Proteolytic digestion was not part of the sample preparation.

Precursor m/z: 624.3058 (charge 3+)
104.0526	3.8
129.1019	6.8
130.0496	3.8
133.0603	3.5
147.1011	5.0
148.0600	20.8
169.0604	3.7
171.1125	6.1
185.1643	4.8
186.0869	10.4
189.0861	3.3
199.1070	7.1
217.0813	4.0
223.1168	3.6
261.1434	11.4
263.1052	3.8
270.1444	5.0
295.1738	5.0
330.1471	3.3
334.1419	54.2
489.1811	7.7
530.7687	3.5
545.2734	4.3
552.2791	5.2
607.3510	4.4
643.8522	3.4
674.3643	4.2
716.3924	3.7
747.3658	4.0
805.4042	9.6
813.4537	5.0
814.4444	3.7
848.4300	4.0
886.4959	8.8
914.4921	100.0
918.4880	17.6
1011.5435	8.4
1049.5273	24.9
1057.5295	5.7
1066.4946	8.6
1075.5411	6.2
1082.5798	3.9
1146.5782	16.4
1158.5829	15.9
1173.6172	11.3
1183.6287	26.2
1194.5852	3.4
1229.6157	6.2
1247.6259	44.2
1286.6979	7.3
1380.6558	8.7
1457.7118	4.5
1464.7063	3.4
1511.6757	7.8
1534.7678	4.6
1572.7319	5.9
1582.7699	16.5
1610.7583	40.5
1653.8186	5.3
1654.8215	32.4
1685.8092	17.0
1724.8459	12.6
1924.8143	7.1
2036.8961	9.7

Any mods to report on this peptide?
No reportable modification.

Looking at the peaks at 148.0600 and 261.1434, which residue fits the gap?
It works out to 113.0834, which fits leucine or isoleucine (L/I) (residue mass 113.0841).

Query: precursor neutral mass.
The expression (m/z − 1.00728) × 3 evaluates to 1869.896 Da.

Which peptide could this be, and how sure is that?
GQLDYRGFEKADMVIE, 0.99

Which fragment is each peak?
| m/z | ion |
|---|---|
| 148.06 | y1 |
| 261.14 | y2 |
| 805.40 | y7 |
| 1457.71 | y12 |
| 1572.73 | y13 |
| 1685.81 | y14 |
| 186.09 | b2 |
| 1066.49 | b9 |
| 1194.59 | b10 |
| 1380.66 | b12 |
| 1511.68 | b13 |
| 1610.76 | b14 |
| 130.05 | y1-H2O |
| 169.06 | b2-NH3 |
| 1247.63 | b11-H2O |
| 1582.77 | a14 |
| 104.05 | imm. M |

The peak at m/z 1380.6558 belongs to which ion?
The peak at m/z 1380.6558 is assigned to b12, which represents the first 12 residues (GQLDYRGFEKAD), charge 1+.

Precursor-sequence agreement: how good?
Error +1.3 ppm vs. calculated m/z 624.3050.

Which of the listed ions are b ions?
b2, b9, b10, b12, b13 and b14.

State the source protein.
Trifunctional enzyme subunit alpha, mitochondrial (O62828), residues 441 to 456; number of other genes with the same peptide: 2.